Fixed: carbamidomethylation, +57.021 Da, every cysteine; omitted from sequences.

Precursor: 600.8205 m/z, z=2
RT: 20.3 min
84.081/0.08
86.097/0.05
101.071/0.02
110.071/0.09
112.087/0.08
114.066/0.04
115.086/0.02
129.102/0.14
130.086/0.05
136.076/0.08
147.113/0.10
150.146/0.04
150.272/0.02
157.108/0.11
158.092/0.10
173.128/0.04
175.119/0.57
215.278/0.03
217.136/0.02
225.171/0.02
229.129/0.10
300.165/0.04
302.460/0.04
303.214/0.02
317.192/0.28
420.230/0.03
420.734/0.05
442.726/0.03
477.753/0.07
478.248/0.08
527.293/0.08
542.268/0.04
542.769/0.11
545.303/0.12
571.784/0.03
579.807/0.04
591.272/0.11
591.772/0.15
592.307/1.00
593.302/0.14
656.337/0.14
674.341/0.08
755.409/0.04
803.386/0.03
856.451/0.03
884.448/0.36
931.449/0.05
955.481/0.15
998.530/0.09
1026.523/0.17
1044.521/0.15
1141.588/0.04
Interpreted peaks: [(86.10, "L/I immonium"), (101.07, "Q immonium"), (112.09, "R-17 immonium"), (157.11, "y1-18"), (158.09, "y1-17"), (175.12, "y1"), (229.13, "y2-17"), (300.17, "y3-17"), (317.19, "y3"), (442.73, "b7^2"), (478.25, "b8^2"), (527.29, "b4"), (545.30, "y5"), (592.31, "precursor-17^2"), (656.34, "b5"), (674.34, "y6"), (755.41, "b6"), (803.39, "y7"), (856.45, "a7"), (884.45, "b7"), (931.45, "y8"), (955.48, "b8"), (998.53, "a9"), (1026.52, "b9"), (1044.52, "y9")]
Putative peptide: RLQEEVEAAR
Conf.: 99%
Modified residues: none | Elemental formula: C49H85N17O18 | Calculated monoisotopic mass: 1199.6258 Da | Share of listed intensity explained: 70% | Bonds covered: 9 of 9 | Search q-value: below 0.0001 | Residues the ladder does not order: none

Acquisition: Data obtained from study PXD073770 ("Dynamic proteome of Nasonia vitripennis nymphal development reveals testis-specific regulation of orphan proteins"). Species of origin: Nasonia vitripennis. Proteolysis: trypsin. MS instrument: Q Exactive HF.